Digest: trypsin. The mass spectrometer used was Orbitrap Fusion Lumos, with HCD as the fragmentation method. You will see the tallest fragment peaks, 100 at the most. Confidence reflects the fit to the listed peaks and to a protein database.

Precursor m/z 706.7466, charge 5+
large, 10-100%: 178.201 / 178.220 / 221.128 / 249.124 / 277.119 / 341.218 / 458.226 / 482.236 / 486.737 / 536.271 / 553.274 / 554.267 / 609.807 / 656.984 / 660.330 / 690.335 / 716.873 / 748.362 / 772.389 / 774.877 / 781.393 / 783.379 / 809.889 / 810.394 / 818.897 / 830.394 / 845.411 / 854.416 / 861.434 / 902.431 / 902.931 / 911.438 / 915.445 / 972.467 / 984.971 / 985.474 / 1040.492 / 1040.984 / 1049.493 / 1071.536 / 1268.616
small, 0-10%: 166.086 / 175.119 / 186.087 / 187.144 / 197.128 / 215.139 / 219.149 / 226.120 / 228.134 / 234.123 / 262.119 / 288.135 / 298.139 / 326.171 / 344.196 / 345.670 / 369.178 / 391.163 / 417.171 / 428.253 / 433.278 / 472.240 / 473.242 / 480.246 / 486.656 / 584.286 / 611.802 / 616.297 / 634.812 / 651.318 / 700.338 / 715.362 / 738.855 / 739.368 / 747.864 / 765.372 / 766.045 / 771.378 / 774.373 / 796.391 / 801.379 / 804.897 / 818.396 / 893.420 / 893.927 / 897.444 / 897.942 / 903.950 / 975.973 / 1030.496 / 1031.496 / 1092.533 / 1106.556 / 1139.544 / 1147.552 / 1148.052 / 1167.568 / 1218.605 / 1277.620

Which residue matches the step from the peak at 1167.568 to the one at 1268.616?
The gap amounts to 101.048; the matching residue is threonine (T) at residue mass 101.048.

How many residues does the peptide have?
Residues: 33.

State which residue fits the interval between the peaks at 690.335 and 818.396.
Difference 128.061, in line with glutamine (Q) (residue mass 128.059).

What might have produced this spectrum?
EGETKAVDTVHTPEAAANFELTFVGPQHAGSYR (0.98)

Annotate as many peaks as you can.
{"175.119": "y1", "186.087": "internal-AN", "187.144": "internal-LT-CO", "197.128": "internal-LT-H2O", "215.139": "internal-LT", "221.128": "internal-TF-CO", "226.120": "internal-PQ", "234.123": "internal-NF-CO", "249.124": "internal-TF", "262.119": "internal-NF", "277.119": "internal-FE", "298.139": "internal-PEA", "345.670": "y6^2", "369.178": "internal-PEAA", "391.163": "internal-NFE", "458.226": "y8^2", "482.236": "y4", "486.737": "y9^2", "536.271": "y10^2", "553.274": "y5", "584.286": "b11^2", "609.807": "y11^2", "616.297": "b6", "634.812": "b12^2", "651.318": "y12-H2O^2", "656.984": "b19^3", "660.330": "y12^2", "690.335": "y6", "715.362": "b7", "716.873": "y13^2", "738.855": "b14-H2O^2", "747.864": "b14^2", "748.362": "b14^2+i", "771.378": "b22^3", "772.389": "y14-H2O^2", "774.373": "b15-H2O^2", "774.877": "b15-H2O^2+i", "781.393": "y14^2", "783.379": "b15^2", "809.889": "b16-H2O^2", "810.394": "b16-H2O^2+i", "818.396": "y7", "818.897": "b16^2", "830.394": "b8", "845.411": "b17-H2O^2", "854.416": "b17^2", "897.444": "y8-H2O", "902.431": "b18-H2O^2", "902.931": "b18-NH3^2", "911.438": "b18^2", "915.445": "y8", "972.467": "y9", "975.973": "b19-H2O^2", "984.971": "b19^2", "985.474": "b19^2+i", "1040.492": "b20-H2O^2", "1040.984": "b20-NH3^2", "1049.493": "b20^2", "1071.536": "y10", "1147.552": "b22-H2O^2", "1148.052": "b22-NH3^2", "1167.568": "b11", "1218.605": "y11", "1268.616": "b12"}

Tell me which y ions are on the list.
y1, y4, y5, y6, y7, y8, y9, y10, y11, y12, y13 and y14.

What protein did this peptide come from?
Alpha-1-B glycoprotein (A1BG, F7FJQ0), residues 490 to 522; the same sequence is also encoded elsewhere (other genes: 1).